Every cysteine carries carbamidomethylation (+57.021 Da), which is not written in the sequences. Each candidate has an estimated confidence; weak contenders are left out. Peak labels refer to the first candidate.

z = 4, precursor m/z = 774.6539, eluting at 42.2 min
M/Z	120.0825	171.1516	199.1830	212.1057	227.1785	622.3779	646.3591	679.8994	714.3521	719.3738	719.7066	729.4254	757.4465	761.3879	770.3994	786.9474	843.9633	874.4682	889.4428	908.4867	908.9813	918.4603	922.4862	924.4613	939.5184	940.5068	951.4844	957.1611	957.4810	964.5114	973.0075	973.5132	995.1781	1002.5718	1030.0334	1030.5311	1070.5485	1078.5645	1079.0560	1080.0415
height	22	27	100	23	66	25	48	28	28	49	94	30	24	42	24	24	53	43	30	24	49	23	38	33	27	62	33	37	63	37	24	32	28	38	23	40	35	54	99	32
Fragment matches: 646.3591 -> y5, 761.3879 -> y6, 874.4682 -> y7, 1002.5718 -> y8, 622.3779 -> y10++, 679.8994 -> y11++, 729.4254 -> y12++, 786.9474 -> y13++, 843.9633 -> y14++, 908.4867 -> y15++, 973.0075 -> y16++, 1030.0334 -> y17++, 1078.5645 -> y18++, 719.3738 -> y18+++, 957.1611 -> y24+++, 227.1785 -> b2, 940.5068 -> b8, 922.4862 -> b8-H2O, 199.1830 -> a2, 770.3994 -> p-NH3++++, 212.1057 -> internal PN, 120.0825 -> immonium F, 719.7066 -> y18+++ isotope, 908.9813 -> y15++ isotope, 973.5132 -> y16++ isotope, 1030.5311 -> y17++ isotope
ID: ILVN[+0.9840]HQSFPNEENDVDKIKLDQETLR
Certainty: possible, 50%
Other possibilities: ILVNHQ[+0.9840]SFPNEENDVDKIKLDQETLR - unlikely, 25%; ILVNHQSFPN[+0.9840]EENDVDKIKLDQETLR - unlikely, 20%
The fragments leave the site open.
Taxon: Homo sapiens

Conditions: The sample under study is from Homo sapiens. The proteins had been digested by trypsin. Fragmentation method: HCD.